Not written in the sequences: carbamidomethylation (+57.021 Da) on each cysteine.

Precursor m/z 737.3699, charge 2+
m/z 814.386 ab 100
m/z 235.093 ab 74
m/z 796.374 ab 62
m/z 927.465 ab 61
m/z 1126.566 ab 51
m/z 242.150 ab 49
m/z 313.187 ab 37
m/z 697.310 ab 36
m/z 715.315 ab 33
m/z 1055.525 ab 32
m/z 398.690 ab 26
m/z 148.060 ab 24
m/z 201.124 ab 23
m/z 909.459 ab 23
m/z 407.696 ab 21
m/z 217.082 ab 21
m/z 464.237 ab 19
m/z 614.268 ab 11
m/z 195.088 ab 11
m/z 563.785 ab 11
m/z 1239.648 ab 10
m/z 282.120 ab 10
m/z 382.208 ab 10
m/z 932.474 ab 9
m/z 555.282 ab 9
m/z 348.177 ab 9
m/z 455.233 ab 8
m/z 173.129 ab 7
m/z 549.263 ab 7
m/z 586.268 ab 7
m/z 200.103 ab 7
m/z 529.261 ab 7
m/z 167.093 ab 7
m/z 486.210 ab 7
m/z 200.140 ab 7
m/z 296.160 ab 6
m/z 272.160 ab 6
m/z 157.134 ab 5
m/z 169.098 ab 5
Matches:
1. GHSFGGATVLQALSE (confidence 99%)
Mods: none
Molecular formula: C64H100N18O22
Monoisotopic mass: 1472.7260 Da
Precursor error: -0.5 ppm
Cleavages seen: 11 of 14
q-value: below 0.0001
Taxon: Mus musculus
Residues whose order the peaks leave open: G1-H2, F4-G5, G6-A7
Assignments:
- y1, 148.060
- a2, 167.093
- int(TV-CO), 173.129
- b2, 195.088
- int(QA), 200.103
- int(TV), 201.124
- y2-H2O, 217.082
- y2, 235.093
- int(LQ), 242.150
- int(ATV), 272.160
- b3, 282.120
- int(LQA), 313.187
- y3, 348.177
- b9-H2O^2, 398.690
- b9^2, 407.696
- b10-H2O^2, 455.233
- b10^2, 464.237
- b5, 486.210
- y5-H2O, 529.261
- b12^2, 563.785
- b7, 614.268
- b8-H2O, 697.310
- b8, 715.315
- b9-H2O, 796.374
- b9, 814.386
- b10-H2O, 909.459
- b10, 927.465
- b11, 1055.525
- b12, 1126.566
- b13, 1239.648

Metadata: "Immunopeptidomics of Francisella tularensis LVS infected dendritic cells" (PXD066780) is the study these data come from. The spectra come from peptides that were not subjected to protease digestion. Run on Q Exactive.